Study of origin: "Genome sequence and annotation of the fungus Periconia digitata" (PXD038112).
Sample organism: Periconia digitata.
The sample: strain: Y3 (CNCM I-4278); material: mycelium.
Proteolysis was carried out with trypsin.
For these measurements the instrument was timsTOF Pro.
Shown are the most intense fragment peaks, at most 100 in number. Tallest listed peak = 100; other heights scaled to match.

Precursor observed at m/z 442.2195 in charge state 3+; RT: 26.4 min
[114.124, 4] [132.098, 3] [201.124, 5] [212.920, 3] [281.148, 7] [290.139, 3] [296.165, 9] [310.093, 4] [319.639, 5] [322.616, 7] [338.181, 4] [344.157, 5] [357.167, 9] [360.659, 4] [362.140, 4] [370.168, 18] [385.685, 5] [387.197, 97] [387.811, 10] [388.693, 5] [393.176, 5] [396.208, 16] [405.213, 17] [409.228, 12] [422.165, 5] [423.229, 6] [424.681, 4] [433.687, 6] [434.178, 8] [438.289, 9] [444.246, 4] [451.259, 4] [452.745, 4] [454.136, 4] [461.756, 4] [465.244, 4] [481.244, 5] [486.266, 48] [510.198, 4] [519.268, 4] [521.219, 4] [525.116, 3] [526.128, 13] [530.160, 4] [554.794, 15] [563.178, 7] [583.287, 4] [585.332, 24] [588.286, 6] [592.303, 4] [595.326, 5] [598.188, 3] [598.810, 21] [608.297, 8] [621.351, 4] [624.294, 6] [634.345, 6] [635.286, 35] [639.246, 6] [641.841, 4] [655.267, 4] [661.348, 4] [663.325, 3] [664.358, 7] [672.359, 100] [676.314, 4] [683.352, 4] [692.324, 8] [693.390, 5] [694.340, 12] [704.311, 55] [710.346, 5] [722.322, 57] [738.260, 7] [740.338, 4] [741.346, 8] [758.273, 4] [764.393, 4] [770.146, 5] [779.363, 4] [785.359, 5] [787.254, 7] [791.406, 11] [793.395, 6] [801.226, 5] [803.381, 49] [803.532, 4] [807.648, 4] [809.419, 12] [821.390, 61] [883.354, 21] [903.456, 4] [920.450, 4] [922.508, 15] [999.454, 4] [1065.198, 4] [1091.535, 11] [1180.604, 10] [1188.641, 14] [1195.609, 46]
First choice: ESWLHSVVPDR [very strong, 99%]
Error: -15.4 ppm
Bonds covered: 9 of 10
Source protein: Tetraspanin Tsp3 (PDIGIT_LOCUS1056, A0A9W4U2K4)
Species: Periconia digitata
Annotation: 672.36 = y6 | 387.20 = y3 | 821.39 = b7-H2O | 722.32 = b6-H2O | 486.27 = y4 | 1195.61 = y10 | 635.29 = b5-H2O | 585.33 = y5 | 370.17 = y3-NH3 | 405.21 = y7^2 | 396.21 = y7-H2O^2 | 922.51 = y8 | 554.79 = y9^2 | 809.42 = y7 | 1091.54 = y9-NH3 | 791.41 = y7-H2O | 423.23 = internal-HSVV | 920.45 = b8-H2O | 740.34 = b6 | 338.18 = internal-LHS | 452.75 = y8-H2O^2 | 461.76 = y8^2 | 290.14 = y2